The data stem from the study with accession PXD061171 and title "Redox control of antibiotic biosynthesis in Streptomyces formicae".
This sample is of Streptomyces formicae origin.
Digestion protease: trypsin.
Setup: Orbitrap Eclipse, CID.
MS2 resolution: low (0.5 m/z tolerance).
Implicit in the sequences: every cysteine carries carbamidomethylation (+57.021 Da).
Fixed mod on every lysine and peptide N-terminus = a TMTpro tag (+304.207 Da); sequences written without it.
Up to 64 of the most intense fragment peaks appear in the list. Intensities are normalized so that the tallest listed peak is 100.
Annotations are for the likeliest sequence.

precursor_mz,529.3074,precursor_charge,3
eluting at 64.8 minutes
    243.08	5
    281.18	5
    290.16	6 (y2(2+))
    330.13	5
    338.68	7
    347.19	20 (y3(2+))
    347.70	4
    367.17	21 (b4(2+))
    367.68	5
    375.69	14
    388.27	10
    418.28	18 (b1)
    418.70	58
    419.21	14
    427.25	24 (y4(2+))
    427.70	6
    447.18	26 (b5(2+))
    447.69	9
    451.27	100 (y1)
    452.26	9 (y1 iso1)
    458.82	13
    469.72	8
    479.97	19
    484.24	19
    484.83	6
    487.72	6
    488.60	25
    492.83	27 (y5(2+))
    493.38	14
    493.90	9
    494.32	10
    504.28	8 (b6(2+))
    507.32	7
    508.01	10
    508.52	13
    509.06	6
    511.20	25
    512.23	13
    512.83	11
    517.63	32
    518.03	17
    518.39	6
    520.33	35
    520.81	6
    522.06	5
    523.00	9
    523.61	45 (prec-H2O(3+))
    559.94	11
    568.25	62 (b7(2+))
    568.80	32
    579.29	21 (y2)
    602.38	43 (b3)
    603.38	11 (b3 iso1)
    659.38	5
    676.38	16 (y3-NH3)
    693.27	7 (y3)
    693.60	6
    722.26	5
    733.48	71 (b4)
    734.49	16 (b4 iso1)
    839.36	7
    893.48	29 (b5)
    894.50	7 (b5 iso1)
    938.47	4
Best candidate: IIAMCNQK
Confidence in the match: 0.99
Modifications: only the fixed ones | Chemical formula: C56[13C]14H122N14[15N]4O18S2 | Mass error: +1.7 ppm | Intensity explained: 52% | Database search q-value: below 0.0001 | Precursor neutral mass: 1584.900 Da